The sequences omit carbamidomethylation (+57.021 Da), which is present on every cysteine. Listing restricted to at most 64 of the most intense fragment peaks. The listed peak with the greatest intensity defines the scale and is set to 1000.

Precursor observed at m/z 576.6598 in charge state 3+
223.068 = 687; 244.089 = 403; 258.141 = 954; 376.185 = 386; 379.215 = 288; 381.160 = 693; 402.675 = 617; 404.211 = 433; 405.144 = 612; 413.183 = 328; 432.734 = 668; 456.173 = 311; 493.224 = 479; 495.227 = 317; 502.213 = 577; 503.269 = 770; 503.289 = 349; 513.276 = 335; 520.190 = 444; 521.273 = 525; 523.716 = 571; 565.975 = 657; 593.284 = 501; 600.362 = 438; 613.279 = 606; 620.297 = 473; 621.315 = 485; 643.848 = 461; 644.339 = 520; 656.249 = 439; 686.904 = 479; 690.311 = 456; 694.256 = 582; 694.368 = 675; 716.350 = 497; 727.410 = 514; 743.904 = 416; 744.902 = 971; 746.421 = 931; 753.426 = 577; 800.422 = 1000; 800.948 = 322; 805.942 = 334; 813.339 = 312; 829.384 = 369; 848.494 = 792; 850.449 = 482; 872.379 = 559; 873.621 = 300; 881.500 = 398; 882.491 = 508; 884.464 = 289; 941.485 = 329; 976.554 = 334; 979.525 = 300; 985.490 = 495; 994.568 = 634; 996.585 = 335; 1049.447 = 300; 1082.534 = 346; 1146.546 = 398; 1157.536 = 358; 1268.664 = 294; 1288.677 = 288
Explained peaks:
404.21 → y3+ +EQK
503.29 → y4+ +V
753.43 → y6+ +HI
881.50 → y7+ +Q
994.57 → y8+ +L
643.85 → y10++ +EY
743.90 → y12++ +TV
727.41 → b12++
258.14 → y2-NH3+
432.73 → y7-NH3++
976.55 → y8-H2O+
1268.66 → y10-H2O+
Call: KITVEYLQHIVEQK
Estimated confidence: 99%
Formula: C79H130N20O23
Monoisotopic mass: 1726.9618 Da
Error: -2.4 ppm
Share of listed intensity explained: 19%
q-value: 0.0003
Neutral mass: 1726.958 Da
Stretches of unproven order: K1-I2, T3-V4, E5-Y6, H9-I10, Q13-K14

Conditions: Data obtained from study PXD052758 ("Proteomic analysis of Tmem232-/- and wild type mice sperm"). The sample was obtained from Mus musculus. Experimental condition: material: sperm from caudal epididymis; time: 8 weeks old; multiplexed genotypes: Tmem232 knockout and wild type. Proteins were proteolysed with trypsin. Data acquired on timsTOF Pro. Charge deconvolution was applied to those fragments whose charge was readable.